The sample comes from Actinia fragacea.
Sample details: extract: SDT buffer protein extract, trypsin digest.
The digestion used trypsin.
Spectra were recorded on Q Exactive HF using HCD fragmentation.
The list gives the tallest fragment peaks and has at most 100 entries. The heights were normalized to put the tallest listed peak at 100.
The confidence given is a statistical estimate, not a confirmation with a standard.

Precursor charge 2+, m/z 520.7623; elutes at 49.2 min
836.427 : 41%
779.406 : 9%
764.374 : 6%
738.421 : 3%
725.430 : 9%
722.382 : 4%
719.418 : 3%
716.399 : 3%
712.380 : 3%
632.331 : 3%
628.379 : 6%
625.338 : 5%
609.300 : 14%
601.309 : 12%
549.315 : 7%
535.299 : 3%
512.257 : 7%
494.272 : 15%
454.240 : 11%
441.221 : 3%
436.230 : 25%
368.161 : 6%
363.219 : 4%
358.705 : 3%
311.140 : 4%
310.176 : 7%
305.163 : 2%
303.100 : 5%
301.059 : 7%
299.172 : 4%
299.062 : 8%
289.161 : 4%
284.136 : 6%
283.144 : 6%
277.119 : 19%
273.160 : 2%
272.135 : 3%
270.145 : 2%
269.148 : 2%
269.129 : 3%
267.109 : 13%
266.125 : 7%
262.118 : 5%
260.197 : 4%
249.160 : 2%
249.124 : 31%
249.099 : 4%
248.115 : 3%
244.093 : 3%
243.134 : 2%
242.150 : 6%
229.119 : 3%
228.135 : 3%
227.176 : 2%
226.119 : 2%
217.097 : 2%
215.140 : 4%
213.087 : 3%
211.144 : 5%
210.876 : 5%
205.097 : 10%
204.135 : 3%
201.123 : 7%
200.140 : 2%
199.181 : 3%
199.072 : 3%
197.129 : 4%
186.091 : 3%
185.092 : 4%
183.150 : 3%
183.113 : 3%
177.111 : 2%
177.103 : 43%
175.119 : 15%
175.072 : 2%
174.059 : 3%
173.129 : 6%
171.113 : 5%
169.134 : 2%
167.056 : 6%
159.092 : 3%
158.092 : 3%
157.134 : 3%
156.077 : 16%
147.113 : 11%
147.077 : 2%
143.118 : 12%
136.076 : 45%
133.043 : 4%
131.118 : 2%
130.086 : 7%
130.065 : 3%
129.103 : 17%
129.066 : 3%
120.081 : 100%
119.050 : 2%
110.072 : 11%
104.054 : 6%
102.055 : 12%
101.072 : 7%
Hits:
- GFGGLDTAFR, secure, 99%
Molecular formula: C47H69N13O14
Intensity explained: 33%
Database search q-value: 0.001
Protein match: Peptidase M20 domain-containing protein 2 (LOC116301875, A0A6P8IJB9)
Location: 62-71
Precursor neutral mass: 1039.510 Da
Fragment matches: imm F 120.08; y1-NH3 158.09; y1 175.12; a2 177.10; b2 205.10; internal-GGL 228.14; b3 262.12; y2-NH3 305.16; y4 494.27; y5 609.30; y6 722.38; y7 779.41; y8 836.43